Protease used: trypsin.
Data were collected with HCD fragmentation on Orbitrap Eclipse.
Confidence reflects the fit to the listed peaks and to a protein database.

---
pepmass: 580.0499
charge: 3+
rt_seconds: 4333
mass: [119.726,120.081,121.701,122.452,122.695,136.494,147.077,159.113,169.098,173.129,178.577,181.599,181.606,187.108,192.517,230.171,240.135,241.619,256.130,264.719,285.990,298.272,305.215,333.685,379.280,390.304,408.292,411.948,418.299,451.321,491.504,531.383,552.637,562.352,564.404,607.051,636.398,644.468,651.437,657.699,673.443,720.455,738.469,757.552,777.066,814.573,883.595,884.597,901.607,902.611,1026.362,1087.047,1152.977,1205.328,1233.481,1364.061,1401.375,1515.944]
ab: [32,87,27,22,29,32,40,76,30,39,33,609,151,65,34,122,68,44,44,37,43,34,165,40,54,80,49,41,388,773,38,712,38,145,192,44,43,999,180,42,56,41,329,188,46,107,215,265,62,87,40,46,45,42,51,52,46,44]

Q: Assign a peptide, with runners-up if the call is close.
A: (tmtpro)-LILLGSVSSLK(tmtpro), 99%

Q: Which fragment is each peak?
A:
  644.468 b3+
  451.321 y1+
  531.383 b2+
  418.299 b1+
  738.469 y4+
  883.595 b6-H2O+
  564.404 y2+
  757.552 b4+
  651.437 y3+
  305.215 intact tag
  814.573 b5+
  390.304 a1+
  159.113 int. SV-CO
  187.108 int. SV
  901.607 b6+
  720.455 y4-H2O+
  169.098 int. SV-H2O